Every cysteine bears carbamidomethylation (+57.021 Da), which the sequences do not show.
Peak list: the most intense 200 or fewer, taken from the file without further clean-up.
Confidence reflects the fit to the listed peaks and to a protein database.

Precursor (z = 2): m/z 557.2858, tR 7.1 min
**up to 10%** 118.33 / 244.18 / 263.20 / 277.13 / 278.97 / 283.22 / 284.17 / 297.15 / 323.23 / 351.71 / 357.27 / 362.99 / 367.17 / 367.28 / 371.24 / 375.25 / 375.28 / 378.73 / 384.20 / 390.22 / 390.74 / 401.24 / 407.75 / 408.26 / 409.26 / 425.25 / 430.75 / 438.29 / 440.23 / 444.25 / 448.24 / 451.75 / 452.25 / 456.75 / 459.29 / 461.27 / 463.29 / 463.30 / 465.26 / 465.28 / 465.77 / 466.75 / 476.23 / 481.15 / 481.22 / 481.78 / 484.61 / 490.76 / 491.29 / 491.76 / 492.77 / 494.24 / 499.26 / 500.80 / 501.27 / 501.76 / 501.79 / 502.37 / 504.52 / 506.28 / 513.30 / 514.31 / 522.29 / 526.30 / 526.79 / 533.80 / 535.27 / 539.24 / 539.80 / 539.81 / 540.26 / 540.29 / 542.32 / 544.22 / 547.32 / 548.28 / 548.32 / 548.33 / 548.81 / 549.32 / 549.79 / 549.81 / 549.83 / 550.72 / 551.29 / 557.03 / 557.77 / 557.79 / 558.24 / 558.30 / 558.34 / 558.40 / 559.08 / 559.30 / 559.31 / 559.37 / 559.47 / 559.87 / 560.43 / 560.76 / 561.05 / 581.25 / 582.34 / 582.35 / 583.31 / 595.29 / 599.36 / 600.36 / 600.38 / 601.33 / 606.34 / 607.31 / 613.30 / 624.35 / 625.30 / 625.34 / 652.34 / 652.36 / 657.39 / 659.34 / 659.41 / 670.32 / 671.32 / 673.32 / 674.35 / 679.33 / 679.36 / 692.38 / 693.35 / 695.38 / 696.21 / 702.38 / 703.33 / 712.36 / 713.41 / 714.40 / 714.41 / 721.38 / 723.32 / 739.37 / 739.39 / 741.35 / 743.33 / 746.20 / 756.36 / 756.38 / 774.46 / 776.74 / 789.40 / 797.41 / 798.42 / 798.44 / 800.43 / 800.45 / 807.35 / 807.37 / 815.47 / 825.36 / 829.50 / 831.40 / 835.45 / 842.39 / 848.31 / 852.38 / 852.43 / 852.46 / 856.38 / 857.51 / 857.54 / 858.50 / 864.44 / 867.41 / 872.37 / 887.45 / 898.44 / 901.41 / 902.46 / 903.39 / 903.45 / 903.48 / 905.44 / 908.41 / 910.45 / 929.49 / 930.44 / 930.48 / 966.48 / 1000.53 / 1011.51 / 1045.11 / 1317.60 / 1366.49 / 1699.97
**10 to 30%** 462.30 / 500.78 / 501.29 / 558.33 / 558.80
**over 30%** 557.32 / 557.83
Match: LADTNHSLSR [99%]
PTMs: none
Backbone bonds with an ion: 8 of 9
From protein: Peroxiredoxin TSA1 (TSA1, P34760)
Neutral mass: 1112.557 Da
Peptide ends: one end was not made by the enzyme
Identified fragments:
244.18: y2-H2O
375.28: y3
401.24: b4
407.75: y7++
444.25: y4-H2O
462.30: y4
463.29: y4 13C
465.26: y8++
500.78: y9++
548.32: prec-H2O++
581.25: y5-H2O
582.34: y5-NH3
599.36: y5
600.36: y5 13C
624.35: a6
652.36: b6
695.38: y6-H2O
696.21: y6-H2O 13C
713.41: y6
714.40: y6 13C
721.38: b7-H2O
739.37: b7
797.41: y7-NH3
798.42: y7-NH3 13C
835.45: b8-NH3
852.43: b8
929.49: y8
930.44: y8 13C
1000.53: y9

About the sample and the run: Material from Saccharomyces cerevisiae was analysed. Sample conditions: strain: BY4741; material: isolated vacuoles; genotype: wild type; time: stationary phase. Proteolytic enzyme: trypsin. Fragment m/z values are accurate only to about 0.5.